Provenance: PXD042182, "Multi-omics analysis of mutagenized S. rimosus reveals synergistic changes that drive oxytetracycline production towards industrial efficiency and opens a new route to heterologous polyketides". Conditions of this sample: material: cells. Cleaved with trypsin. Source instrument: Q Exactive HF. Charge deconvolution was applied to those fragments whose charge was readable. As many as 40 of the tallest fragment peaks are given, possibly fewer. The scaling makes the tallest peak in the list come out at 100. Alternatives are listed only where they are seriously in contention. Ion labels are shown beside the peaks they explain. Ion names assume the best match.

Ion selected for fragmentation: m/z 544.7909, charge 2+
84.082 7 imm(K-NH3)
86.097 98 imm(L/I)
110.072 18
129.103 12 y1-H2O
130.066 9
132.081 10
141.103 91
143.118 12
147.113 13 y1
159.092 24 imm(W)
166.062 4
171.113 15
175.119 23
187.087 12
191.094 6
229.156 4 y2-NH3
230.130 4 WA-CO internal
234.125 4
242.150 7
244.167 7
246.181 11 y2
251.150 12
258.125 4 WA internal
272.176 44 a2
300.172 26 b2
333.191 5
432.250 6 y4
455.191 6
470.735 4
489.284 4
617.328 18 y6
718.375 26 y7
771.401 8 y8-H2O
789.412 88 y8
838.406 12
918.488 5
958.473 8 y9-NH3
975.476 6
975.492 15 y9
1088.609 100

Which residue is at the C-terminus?
K, that is, lysine.

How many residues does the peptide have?
Number of residues: 10.

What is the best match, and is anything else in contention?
{"IWATANGEVK": "secure, 99%"}

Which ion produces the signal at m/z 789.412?
The peak at m/z 789.412 is the ion y8, which here means the last 8 residues (ATANGEVK), charge 1+.

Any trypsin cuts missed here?
No missed sites.